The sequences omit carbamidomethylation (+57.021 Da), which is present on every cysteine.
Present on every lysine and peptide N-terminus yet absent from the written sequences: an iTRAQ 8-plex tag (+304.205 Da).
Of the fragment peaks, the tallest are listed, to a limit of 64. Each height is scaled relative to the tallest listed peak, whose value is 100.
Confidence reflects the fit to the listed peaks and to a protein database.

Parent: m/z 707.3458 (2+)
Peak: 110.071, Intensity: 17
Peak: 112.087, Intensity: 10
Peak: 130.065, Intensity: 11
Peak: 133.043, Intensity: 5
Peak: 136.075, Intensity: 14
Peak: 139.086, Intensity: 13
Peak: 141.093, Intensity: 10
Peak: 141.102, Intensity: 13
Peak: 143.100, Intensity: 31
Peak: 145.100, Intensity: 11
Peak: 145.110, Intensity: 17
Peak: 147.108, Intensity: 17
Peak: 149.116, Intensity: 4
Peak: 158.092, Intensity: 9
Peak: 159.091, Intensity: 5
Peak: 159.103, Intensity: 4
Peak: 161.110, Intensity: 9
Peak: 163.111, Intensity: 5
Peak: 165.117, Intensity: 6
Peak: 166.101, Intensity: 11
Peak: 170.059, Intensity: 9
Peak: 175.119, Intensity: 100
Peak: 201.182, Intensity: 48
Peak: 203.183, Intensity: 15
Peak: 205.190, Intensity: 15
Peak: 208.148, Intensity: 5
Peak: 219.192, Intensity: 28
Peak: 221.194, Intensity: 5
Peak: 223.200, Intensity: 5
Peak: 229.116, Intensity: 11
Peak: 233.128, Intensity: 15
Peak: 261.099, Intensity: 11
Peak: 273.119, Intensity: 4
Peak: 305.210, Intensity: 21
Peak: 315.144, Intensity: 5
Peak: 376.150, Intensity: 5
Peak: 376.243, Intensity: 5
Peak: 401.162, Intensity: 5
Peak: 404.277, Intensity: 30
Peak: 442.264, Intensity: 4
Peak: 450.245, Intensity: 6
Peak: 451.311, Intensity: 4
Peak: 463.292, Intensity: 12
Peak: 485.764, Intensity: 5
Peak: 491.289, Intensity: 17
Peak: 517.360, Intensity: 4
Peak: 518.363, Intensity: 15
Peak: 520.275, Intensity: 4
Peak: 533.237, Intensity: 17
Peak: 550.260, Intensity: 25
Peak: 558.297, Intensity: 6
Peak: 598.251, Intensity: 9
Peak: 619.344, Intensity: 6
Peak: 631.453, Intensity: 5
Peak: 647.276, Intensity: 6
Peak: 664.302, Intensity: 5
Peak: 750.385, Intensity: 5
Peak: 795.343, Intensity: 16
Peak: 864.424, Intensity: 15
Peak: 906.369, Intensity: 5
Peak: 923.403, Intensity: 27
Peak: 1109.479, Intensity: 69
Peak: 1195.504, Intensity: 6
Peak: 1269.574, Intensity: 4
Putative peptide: WQMNPYDR
Posterior probability: 0.99
Bond coverage: 5 of 7
Measured neutral mass: 1412.677 Da
Peak identities: immonium R-NH3 = 112.087, immonium Y = 136.075, y1-NH3 = 158.092, immonium W = 159.091, y1 = 175.119, y2-NH3 = 273.119, whole tag = 305.210, internal PYD = 376.150, a1 = 463.292, b1 = 491.289, y4-NH3 = 533.237, y4 = 550.260, b2 = 619.344, y5-NH3 = 647.276, y5 = 664.302, b3 = 750.385, y6 = 795.343, b4 = 864.424, y7-NH3 = 906.369, y7 = 923.403

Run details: Proteolysis was carried out with trypsin. Measurements were performed with Q Exactive as the instrument.